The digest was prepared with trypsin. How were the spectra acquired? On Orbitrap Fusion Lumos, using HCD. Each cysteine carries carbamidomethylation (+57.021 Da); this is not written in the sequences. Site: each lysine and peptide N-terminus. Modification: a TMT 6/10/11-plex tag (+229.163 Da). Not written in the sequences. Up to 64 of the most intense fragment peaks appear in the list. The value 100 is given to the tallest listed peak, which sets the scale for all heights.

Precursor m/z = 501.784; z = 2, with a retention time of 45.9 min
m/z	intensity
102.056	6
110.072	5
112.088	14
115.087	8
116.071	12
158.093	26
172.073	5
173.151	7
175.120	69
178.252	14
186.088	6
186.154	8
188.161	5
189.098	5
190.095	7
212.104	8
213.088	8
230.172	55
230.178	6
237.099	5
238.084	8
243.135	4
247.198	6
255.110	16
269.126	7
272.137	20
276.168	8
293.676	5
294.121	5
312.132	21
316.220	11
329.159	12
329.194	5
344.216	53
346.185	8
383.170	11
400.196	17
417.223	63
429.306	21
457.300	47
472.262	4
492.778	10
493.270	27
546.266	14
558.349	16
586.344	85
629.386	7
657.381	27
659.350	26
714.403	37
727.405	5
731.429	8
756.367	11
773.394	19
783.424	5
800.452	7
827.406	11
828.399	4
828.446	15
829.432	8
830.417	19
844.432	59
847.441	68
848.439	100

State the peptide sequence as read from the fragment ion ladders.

Precursor neutral mass is 1001.553 Da (m/z 501.784, charge state 2+).

y ions in order from the C-terminus, measured from water plus a proton (19.018):
y1 175.120: +156.102 = R
y3 346.185: +171.065 = a gap that could be G + N
y4 417.223: +71.038 = A
y5 546.266: +129.043 = E
y6 659.350: +113.084 = L/I
Interval from the last y ion to the full peptide (MH+): 343.21 = N with the terminal +229.16

Here is the b series, read from the N-terminus and starting from a proton (1.007):
b1 344.216: +343.209 = N with the terminal +229.16
b2 457.300: +113.084 = L/I
b3 586.344: +129.044 = E
b4 657.381: +71.037 = A
b5 714.403: +57.022 = G
b6 828.446: +114.043 = N
From the last b ion to the whole peptide (MH+, less water): 156.10 = R

The peptide comes out as NIEAGNR, calculated mass 1001.546 Da. The masses do not tell L from I, so that choice is not read from the ladders.

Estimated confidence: 0.99
Marked peaks: y_1 at 175.120, y_3 at 346.185, y_4 at 417.223, y_5 at 546.266, y_6 at 659.350, b_1 at 344.216, b_2 at 457.300, b_3 at 586.344, b_4 at 657.381, b_5 at 714.403, b_6 at 828.446, y_1-NH3 at 158.093, y_2-NH3 at 272.137, y_3-NH3 at 329.159, y_4-NH3 at 400.196, a_1 at 316.220, a_2 at 429.306, a_3 at 558.349, a_4 at 629.386, a_6 at 800.452, parent-H2O 2+ at 492.778, parent-NH3 2+ at 493.270, internal GN at 172.073, internal IE at 243.135, E immonium at 102.056, R-NH3 immonium at 112.088, whole tag at 230.172